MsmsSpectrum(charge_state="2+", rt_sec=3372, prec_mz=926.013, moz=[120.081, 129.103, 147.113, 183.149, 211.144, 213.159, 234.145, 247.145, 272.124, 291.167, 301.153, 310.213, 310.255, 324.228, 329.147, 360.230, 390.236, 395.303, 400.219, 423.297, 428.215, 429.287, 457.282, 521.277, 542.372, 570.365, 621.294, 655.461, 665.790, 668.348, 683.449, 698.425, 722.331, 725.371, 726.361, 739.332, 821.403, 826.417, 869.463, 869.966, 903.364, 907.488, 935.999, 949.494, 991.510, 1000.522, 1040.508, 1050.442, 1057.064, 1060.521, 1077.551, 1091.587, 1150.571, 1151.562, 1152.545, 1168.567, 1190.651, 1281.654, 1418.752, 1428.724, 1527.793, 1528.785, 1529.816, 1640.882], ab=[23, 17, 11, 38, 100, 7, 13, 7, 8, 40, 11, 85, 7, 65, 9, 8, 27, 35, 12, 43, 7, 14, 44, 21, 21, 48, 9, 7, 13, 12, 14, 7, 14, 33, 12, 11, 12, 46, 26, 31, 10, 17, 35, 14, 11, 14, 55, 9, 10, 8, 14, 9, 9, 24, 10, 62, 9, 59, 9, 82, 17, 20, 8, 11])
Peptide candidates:
1. IPLVFLQDVTGFMVGSK (99%)
Modifications: none
Chemical formula: C87H139N19O23S
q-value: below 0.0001
Source protein: Methylcrotonoyl-CoA carboxylase (Celly_2700, F0RAF4)
Protein positions: 374-390
Taxon: Cellulophaga lytica
Measured neutral mass: 1850.011 Da
Residues whose order the peaks leave open: D8-V9
What each peak is:
147.113	y1
234.145	y2
291.167	y3
390.236	y4
521.277	y5
668.348	y6
725.371	y7
826.417	y8
1040.508	y10
1168.567	y11
1281.654	y12
1428.724	y13
1527.793	y14
1640.882	y15
869.463	y16++
211.144	b2
324.228	b3
423.297	b4
570.365	b5
683.449	b6
129.103	y1-H2O
183.149	a2
395.303	a4
542.372	a5
213.159	internal LV
247.145	internal VF
310.213	internal PLV
360.230	internal LVF
457.282	internal PLVF
698.425	internal PLVFLQ
120.081	imm F
869.966	y16++ 13C
1528.785	y14 13C

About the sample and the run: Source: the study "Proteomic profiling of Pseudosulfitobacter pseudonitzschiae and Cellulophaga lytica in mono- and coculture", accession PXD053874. The study's record names Cellulophaga lytica and Pseudosulfitobacter pseudonitzschiae. Sample details: material: cells from agar colonies; medium: RMAR agar (1.2% agar). The proteins underwent trypsin digestion. Which instrument and fragmentation? Orbitrap Exploris 480 and HCD.